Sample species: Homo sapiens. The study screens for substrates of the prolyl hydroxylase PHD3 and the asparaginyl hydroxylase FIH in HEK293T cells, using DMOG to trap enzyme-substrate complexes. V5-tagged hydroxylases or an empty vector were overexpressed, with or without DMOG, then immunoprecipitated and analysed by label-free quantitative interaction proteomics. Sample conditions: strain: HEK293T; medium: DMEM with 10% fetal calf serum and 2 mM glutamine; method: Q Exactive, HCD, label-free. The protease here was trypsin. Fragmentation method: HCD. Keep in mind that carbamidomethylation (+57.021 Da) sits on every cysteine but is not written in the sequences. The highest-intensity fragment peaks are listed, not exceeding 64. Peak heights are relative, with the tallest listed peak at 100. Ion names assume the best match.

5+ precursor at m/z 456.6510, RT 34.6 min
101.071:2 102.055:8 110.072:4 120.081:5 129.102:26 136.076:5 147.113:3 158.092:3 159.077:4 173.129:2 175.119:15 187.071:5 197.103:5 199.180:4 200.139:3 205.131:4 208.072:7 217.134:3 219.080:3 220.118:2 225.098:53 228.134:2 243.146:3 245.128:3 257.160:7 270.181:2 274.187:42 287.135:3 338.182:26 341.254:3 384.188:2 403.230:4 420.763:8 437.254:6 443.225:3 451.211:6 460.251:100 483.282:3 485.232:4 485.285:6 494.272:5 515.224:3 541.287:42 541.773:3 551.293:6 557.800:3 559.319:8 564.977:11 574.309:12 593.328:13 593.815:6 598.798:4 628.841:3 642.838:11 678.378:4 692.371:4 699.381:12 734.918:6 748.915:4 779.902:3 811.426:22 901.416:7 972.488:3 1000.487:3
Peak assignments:
* 175.12 = y1
* 274.19 = y2
* 403.23 = y3
* 460.25 = y4
* 559.32 = y5
* 557.80 = y10++
* 779.90 = y14++
* 225.10 = b2
* 338.18 = b3
* 437.25 = b4
* 494.27 = b5
* 483.28 = b9++
* 811.43 = b15++
* 541.29 = b15+++
* 574.31 = b16+++
* 158.09 = y1-NH3
* 257.16 = y2-NH3
* 443.23 = y4-NH3
* 197.10 = a2
* 159.08 = AD-CO internal
* 187.07 = AD internal
* 217.13 = PF-CO internal
* 245.13 = PF internal
* 270.18 = LVG internal
* 102.06 = immonium E
* 110.07 = immonium H
* 120.08 = immonium F
Best hit: SHLVGVKPFEADRANVVGEVR (0.99)
Modifications: none
Calculated monoisotopic mass: 2278.2182 Da
Measured neutral mass: 2278.219 Da